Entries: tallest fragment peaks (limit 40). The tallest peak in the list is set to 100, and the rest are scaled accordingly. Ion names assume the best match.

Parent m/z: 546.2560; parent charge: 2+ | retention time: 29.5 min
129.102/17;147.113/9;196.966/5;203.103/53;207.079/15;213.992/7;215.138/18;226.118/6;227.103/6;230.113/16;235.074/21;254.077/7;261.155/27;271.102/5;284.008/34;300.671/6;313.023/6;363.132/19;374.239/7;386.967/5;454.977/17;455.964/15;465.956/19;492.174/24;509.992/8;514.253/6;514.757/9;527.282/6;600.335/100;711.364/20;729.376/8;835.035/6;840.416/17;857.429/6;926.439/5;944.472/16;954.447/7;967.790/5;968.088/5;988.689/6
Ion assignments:
y1 +K	147.113
y2 +N	261.155
y3 +I	374.239
y5 +PE	600.335
y5++	300.671
y6 +E	729.376
y7 +Q	857.429
y8 +S	944.472
b2 +M(+15.99)S	235.074
b3 +Q	363.132
b4 +E	492.174
y1-H2O	129.102
y6-H2O	711.364
a2	207.079
precursor-CH4SO++	514.253
internal-EP	227.103
Likeliest peptide: M(+15.99)SQEPEINK
Est. probability: 99%
Modified residues: oxidation on M1
Chemical formula: C44H74N12O18S
Cleavages seen: 7 of 8
Residues whose order the peaks leave open: P5-E6

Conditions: Sample organism: Homo sapiens. The digest was prepared with trypsin. Precursors were fragmented using HCD.